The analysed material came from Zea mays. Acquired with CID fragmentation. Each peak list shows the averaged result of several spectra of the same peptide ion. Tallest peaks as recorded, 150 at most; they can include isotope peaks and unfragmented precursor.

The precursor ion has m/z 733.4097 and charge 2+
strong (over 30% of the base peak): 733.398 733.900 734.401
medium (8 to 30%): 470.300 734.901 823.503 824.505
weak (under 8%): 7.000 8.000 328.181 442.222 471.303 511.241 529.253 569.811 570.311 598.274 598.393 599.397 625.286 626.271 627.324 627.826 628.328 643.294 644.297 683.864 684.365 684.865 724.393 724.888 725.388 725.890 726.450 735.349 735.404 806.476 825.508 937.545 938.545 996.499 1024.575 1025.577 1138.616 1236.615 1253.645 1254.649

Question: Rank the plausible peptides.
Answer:
1. VLDNSNPQKPVVR | 0.99

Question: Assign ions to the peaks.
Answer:
y4	470.30
y5 +K	598.39
y6 +Q	726.45
y7 +P	823.50
y8 +N	937.55
y9 +S	1024.58
y10 +N	1138.62
y10²⁺	569.81
y11 +D	1253.65
y11²⁺	627.32
y12²⁺ +L	683.86
b3 +VLD	328.18
b4 +N	442.22
b5 +S	529.25
b6 +N	643.29
b9 +PQK	996.50
y7-NH3	806.48
y11-NH3	1236.62
b5-H2O	511.24
b6-H2O	625.29
b6-NH3	626.27
precursor-H2O²⁺	724.39
precursor-NH3²⁺	724.89
precursor²⁺	733.40
y4 13C	471.30
y10²⁺ 13C	570.31
y5 13C	599.40
y11²⁺ 13C	627.83
y11²⁺ 13C2	628.33
b6 13C	644.30
y12²⁺ 13C	684.37
y12²⁺ 13C2	684.87
precursor-NH3²⁺ 13C	725.39
precursor-NH3²⁺ 13C2	725.89
precursor²⁺ 13C	733.90
precursor²⁺ 13C2	734.40
precursor²⁺ 13C3	734.90
y7 13C	824.51
y7 13C2	825.51
y8 13C	938.55
y9 13C	1025.58
y11 13C	1254.65

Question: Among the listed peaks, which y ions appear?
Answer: y4, y5, y6, y7, y8, y9, y10, y11 and y12.

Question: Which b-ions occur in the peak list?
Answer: b3, b4, b5, b6 and b9.

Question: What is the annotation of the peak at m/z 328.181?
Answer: At m/z 328.181 the ion is b3, which denotes the first 3 residues (VLD), charge 1+.